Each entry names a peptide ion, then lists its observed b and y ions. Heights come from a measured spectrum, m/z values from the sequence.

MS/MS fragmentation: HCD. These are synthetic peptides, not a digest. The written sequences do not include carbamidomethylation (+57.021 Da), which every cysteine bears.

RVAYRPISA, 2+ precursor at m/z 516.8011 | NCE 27
177.087/92.3 y2+
256.177/15.4 b2+
323.693/100.0 b5++
327.214/15.4 b3+
387.224/53.9 y4+
428.761/38.5 b7++
472.277/69.2 b8++
490.277/23.1 b4+
646.378/30.8 b5+
706.388/7.7 y6+
777.425/53.9 y7+
876.494/84.6 y8+

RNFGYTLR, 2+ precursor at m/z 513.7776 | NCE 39
175.119/100.0 y1+
238.124/2.0 b4++
271.151/5.0 b2+
288.203/9.0 y2+
370.180/5.0 b6++
389.251/7.0 y3+
418.220/5.0 b3+
475.241/28.0 b4+
552.314/6.0 y4+
609.336/20.0 y5+
638.305/29.0 b5+
739.352/28.0 b6+
756.404/24.0 y6+
852.436/7.0 b7+
870.447/31.0 y7+

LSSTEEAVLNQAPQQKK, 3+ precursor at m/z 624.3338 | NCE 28
147.113/9.0 y1+
201.123/34.0 b2+
275.208/3.0 y2+
471.262/3.0 y8++
527.804/6.0 y9++
577.338/10.0 y10++
612.857/18.0 y11++
628.378/26.0 y5+
677.378/26.0 y12++
699.415/10.0 y6+
741.899/31.0 y13++
792.423/28.0 y14++
835.939/100.0 y15++
879.455/86.0 y16++
941.516/13.0 y8+
1054.600/15.0 y9+

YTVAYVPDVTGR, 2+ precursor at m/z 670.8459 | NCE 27
265.118/18.0 b2+
322.672/3.0 y6++
333.188/2.0 y3+
364.187/11.0 b3+
372.206/1.0 y7++
432.257/9.0 y4+
435.224/15.0 b4+
547.283/2.0 y5+
598.287/7.0 b5+
644.336/100.0 y6+
697.356/2.0 b6+
743.405/42.0 y7+
906.468/53.0 y8+
977.505/50.0 y9+
1076.573/21.0 y10+
1177.621/1.0 y11+

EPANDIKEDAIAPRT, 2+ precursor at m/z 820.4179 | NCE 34
227.103/10.4 b2+
276.167/4.2 y2+
298.140/5.2 b3+
373.219/76.0 y3+
412.183/3.1 b4+
444.257/88.5 y4+
500.775/19.8 y9++
527.210/7.3 b5+
557.341/29.2 y5+
614.830/4.2 y11++
628.378/100.0 y6+
640.294/5.2 b6+
671.852/10.4 y12++
707.370/8.3 y13++
743.405/55.2 y7+
755.897/28.1 y14++
760.889/12.5 b14++
768.389/2.1 b7+
872.447/86.5 y8+
1000.542/97.9 y9+
1113.626/35.4 y10+
1228.653/21.9 y11+
1342.696/17.7 y12+
1413.733/17.7 y13+

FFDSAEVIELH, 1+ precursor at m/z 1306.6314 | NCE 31
156.077/100.0 y1+
269.161/57.0 y2+
295.144/18.0 b2+
398.203/50.0 y3+
410.171/48.0 b3+
511.287/68.0 y4+
568.240/26.0 b5+
610.356/19.0 y5+
697.283/71.0 b6+
796.351/84.0 b7+
909.435/21.0 b8+
1038.478/16.0 b9+

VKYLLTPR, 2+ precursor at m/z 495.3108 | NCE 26
228.171/22.0 b2+
272.172/3.0 y2+
373.219/10.0 y3+
391.234/8.0 b3+
445.777/21.0 y7++
486.303/18.0 y4+
504.318/2.0 b4+
599.388/25.0 y5+
617.402/2.0 b5+
718.450/2.0 b6+
762.451/100.0 y6+
890.546/2.0 y7+

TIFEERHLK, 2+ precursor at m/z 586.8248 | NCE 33
147.113/12.0 y1+
215.139/20.0 b2+
260.197/7.0 y2+
362.207/2.0 b3+
397.256/5.0 y3+
406.225/2.0 y6++
457.230/5.0 b7++
479.759/24.0 y7++
491.250/1.0 b4+
513.772/2.0 b8++
536.301/9.0 y8++
553.357/9.0 y4+
682.399/16.0 y5+
776.394/12.0 b6+
811.442/24.0 y6+
913.453/14.0 b7+
958.510/100.0 y7+
1026.537/4.0 b8+
1071.595/2.0 y8+